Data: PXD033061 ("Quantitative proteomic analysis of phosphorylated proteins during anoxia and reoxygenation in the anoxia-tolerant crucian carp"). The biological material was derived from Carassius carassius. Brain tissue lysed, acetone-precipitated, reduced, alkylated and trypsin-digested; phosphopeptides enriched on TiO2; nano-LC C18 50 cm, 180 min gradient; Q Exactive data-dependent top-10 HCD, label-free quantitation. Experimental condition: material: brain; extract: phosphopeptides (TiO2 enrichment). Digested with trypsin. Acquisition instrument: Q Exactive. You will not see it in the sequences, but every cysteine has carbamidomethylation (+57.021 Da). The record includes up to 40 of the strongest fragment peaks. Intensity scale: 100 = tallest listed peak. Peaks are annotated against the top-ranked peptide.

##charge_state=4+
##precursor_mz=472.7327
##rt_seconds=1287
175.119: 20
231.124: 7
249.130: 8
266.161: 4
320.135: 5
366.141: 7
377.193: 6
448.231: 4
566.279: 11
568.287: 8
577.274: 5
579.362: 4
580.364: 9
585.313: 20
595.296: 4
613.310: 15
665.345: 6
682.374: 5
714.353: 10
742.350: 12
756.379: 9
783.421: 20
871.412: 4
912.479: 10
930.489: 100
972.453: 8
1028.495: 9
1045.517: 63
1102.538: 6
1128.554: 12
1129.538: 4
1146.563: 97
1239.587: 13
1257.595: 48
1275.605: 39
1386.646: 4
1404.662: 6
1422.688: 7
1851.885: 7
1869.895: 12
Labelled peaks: y1 at 175.119, b2 at 266.161, b3-H2O at 377.193, b4-H2O at 448.231, y4-NH3 at 566.279, a5 at 585.313, b5-H2O at 595.296, b5 at 613.310, y5-NH3 at 665.345, y5 at 682.374, a6 at 714.353, b6 at 742.350, y6 at 783.421, y14-H2O 2+ at 871.412, y7-H2O at 912.479, y7 at 930.489, y8-NH3 at 1028.495, y8 at 1045.517, y9-H2O at 1128.554, y9-NH3 at 1129.538, y9 at 1146.563, y10-H2O at 1257.595, y10 at 1275.605, y11-H2O at 1404.662
Proposed sequence: KHEAFETDFTVHRDR
Confidence: 99%
Mods: none | Molecular formula: C82H122N26O26 | Precursor mass error: -0.4 ppm | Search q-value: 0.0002 | Observed mass: 1886.902 Da | Stretches of unproven order: K1-H2, E3-F5, V11-D14